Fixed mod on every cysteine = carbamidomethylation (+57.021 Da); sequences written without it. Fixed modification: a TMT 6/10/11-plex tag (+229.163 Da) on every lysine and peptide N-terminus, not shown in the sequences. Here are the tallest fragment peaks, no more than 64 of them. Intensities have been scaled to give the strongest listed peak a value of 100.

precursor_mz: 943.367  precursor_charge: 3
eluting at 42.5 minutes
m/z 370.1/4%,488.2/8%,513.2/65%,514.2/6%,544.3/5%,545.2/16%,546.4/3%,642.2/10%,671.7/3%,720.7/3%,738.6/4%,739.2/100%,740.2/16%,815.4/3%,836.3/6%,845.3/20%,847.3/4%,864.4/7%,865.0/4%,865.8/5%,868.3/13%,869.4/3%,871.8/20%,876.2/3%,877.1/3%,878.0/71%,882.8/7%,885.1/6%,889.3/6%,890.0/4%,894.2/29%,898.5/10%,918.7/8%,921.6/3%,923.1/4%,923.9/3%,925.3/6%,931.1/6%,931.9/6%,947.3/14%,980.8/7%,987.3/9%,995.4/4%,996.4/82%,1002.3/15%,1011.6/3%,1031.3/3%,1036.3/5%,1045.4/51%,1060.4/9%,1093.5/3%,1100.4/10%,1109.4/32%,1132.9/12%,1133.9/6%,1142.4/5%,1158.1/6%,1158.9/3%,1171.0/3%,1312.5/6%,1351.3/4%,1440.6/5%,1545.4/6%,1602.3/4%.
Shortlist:
1. EEGPPPPS[Phospho]PDGAS[Phospho]S[Phospho]DAEPEPPSGR	about even
Precursor neutral mass: 2827.079 Da
Matched peaks:
m/z 370.1/4% "?",488.2/8% "b2",513.2/65% "y5",514.2/6% "y5 isotope",544.3/5% "?",545.2/16% "b3",546.4/3% "b3 isotope",642.2/10% "y6 or b4",671.7/3% "b12-H3PO4++",720.7/3% "b12++",738.6/4% "?",739.2/100% "y7 or b5",740.2/16% "?",815.4/3% "?",836.3/6% "b6",845.3/20% "?",847.3/4% "?",864.4/7% "?",865.0/4% "?",865.8/5% "?",868.3/13% "y8",869.4/3% "y8 isotope",871.8/20% "?",876.2/3% "?",877.1/3% "?",878.0/71% "?",882.8/7% "?",885.1/6% "?",889.3/6% "?",890.0/4% "?",894.2/29% "?",898.5/10% "?",918.7/8% "?",921.6/3% "?",923.1/4% "?",923.9/3% "?",925.3/6% "?",931.1/6% "?",931.9/6% "b16-H3PO4++",947.3/14% "?",980.8/7% "b16++",987.3/9% "?",995.4/4% "?",996.4/82% "b17-H3PO4++ or y19-H3PO4++",1002.3/15% "b8-H3PO4",1011.6/3% "?",1031.3/3% "?",1036.3/5% "?",1045.4/51% "y19++ or b17++",1060.4/9% "?",1093.5/3% "y21-H3PO4++",1100.4/10% "b8",1109.4/32% "b19-H3PO4++",1132.9/12% "?",1133.9/6% "?",1142.4/5% "y21++",1158.1/6% "?",1158.9/3% "?",1171.0/3% "y22++",1312.5/6% "b10",1351.3/4% "?",1440.6/5% "b12",1545.4/6% "?",1602.3/4% "?".

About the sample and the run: Organism(s): Homo sapiens. Sample conditions: strain: HEK293T; material: cells; extract: phosphopeptide enrichment (Fe-NTA); fraction: 1. Peptides were generated by digestion with trypsin. Which instrument and fragmentation? Orbitrap Fusion Lumos and CID. Fragments were measured at unit resolution, so match them within 0.5 m/z.